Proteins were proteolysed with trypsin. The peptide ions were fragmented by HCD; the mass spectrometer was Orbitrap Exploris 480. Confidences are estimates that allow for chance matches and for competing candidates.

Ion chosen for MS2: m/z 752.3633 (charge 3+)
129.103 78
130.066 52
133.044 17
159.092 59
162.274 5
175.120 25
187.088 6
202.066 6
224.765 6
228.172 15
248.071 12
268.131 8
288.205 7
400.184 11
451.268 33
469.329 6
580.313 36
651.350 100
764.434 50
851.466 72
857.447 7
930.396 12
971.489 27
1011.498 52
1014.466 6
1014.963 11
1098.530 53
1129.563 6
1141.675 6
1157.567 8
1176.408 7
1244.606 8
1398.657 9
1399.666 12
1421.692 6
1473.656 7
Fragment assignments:
| m/z | ion |
|---|---|
| 175.12 | y1 +R |
| 288.21 | y2 +I |
| 451.27 | y3 +Y |
| 580.31 | y4 +E |
| 651.35 | y5 +A |
| 764.43 | y6 +L |
| 851.47 | y7 +S |
| 1011.50 | y8 +C[+57.0215] |
| 1098.53 | y9 +S |
| 1398.66 | y12 +GGW |
| 1014.47 | y18^2 |
| 228.17 | b2 +KV |
| 857.45 | b8 |
| 971.49 | b10 +GG |
| 1157.57 | b11 +W |
| 1244.61 | b12 +S |
| 1473.66 | b14-H2O |
| 248.07 | int(SC[+57.0215]) |
| 400.18 | int(PTSN) |
| 133.04 | imm(C(cam)) |
| 159.09 | imm(W) |
| 1014.96 | y18^2+i |
| 1399.67 | y12+i |
Candidates:
  KVPTSNTEGGWSC[+57.0215]SLAEYIR (confidence 99%)
Chemical formula: C97H151N27O33S
Theoretical neutral mass: 2254.0688 Da
Mass error: -0.3 ppm
Intensity explained: 76%
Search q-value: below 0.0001
Neutral mass: 2254.068 Da
Order taken from the database: K1-V2, P3-E8